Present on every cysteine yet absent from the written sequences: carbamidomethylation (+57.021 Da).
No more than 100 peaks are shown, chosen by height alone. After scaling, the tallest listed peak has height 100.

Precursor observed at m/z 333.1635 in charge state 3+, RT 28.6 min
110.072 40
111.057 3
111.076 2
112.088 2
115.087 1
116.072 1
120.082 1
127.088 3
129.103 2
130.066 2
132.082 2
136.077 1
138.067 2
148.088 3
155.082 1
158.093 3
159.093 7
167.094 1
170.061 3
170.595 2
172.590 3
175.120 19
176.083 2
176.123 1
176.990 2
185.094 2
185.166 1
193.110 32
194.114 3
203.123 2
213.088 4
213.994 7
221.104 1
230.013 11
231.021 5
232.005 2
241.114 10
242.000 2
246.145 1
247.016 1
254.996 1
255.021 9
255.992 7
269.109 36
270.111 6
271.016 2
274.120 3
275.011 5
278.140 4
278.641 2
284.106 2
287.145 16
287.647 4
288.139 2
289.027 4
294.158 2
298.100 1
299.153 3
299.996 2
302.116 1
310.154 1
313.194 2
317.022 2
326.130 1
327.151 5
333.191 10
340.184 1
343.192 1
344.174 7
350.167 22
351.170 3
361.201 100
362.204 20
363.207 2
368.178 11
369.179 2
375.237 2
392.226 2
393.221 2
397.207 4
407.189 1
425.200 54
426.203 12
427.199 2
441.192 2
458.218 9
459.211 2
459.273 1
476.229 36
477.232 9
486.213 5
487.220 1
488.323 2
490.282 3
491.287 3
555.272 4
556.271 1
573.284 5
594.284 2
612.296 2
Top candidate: HMVGPDWR [99%]
Mods: none
Monoisotopic mass: 996.4600 Da
Precursor error: +8.7 ppm
Intensity explained: 72%
Cleavages seen: 6 of 7
Organism: Homo sapiens
Precursor neutral mass: 996.469 Da
Peak annotations:
  110.072 immonium H
  111.076 immonium H+i
  112.088 immonium R-17
  127.088 int. GP-28
  155.082 int. GP
  158.093 y(1)-17
  159.093 immonium W
  172.590 y(2)-17^2
  175.120 y(1)
  176.123 y(1)+i
  185.094 int. PD-28
  213.088 int. PD
  241.114 a(2)
  269.109 b(2)
  270.111 int. GPD
  274.120 int. DW-28
  278.140 y(4)-18^2
  278.641 y(4)-18^2+i
  287.145 y(4)^2
  287.647 y(4)^2+i
  288.139 int. MVG
  302.116 int. DW
  340.184 a(3)
  343.192 y(2)-18
  344.174 y(2)-17
  350.167 b(3)-18
  351.170 b(3)-18+i
  361.201 y(2)
  362.204 y(2)+i
  363.207 y(2)+2i
  368.178 b(3)
  369.179 int. VGPD
  397.207 a(4)
  407.189 b(4)-18
  425.200 b(4)
  426.203 b(4)+i
  458.218 y(3)-18
  476.229 y(3)
  477.232 y(3)+i
  555.272 y(4)-18
  556.271 y(4)-18+i
  573.284 y(4)
  612.296 y(5)-18

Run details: The origin of the sample is Homo sapiens. Protease used: trypsin. Fragmentation was done with HCD.